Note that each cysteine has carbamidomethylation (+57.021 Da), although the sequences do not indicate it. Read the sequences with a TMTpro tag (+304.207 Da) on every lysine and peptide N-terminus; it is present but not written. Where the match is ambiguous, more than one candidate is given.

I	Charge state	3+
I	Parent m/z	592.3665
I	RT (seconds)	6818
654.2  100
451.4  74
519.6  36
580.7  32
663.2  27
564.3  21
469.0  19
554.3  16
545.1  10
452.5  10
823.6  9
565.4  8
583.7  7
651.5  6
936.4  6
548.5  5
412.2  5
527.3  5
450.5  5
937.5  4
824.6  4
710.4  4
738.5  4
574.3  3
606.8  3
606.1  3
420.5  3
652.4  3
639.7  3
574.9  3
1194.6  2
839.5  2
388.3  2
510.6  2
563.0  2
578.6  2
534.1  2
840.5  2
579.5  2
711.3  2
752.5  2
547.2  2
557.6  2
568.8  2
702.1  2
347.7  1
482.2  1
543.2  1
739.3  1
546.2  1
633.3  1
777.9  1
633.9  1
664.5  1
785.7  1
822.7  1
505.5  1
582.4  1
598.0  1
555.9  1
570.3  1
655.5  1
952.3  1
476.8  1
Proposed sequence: YIEIITSSIK
Confidence in the match: 0.99
Modifications: only the fixed ones; Formula: C70[13C]14H141N13[15N]4O23; Error: +2.2 ppm; Explained intensity: 70%; Bond coverage: 6 of 9; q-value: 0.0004; Taxon: Mus musculus; Cleavage: one end was not made by the enzyme; Residues whose order the peaks leave open: Y1-E3, S8-I9
Marked peaks:
| m/z | ion |
|---|---|
| 420.5 | y5++ |
| 451.4 | y1 |
| 452.5 | y1 isotope |
| 469.0 | b5++ |
| 519.6 | b6++ |
| 554.3 | b7-H2O++ or b7-NH3++ |
| 563.0 | b7++ |
| 564.3 | y2 or b2-NH3 |
| 651.5 | y3 |
| 652.4 | y3 isotope |
| 654.2 | y9++ or b9-H2O++ |
| 663.2 | b9++ |
| 710.4 | b3 |
| 711.3 | b3 isotope |
| 738.5 | y4 |
| 739.3 | y4 isotope |
| 823.6 | b4 |
| 824.6 | b4 isotope |
| 839.5 | y5 |

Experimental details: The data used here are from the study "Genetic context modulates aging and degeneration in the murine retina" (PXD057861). Species of origin: Mus musculus. The sample: material: retina; mixed conditions: nine mouse strains at 4, 12 and 18 months, both sexes, plus pooled carrier channel. Proteolysis was carried out with trypsin. Acquired on Orbitrap Eclipse with CID. Fragment masses are of low resolution, good to about 0.5 m/z.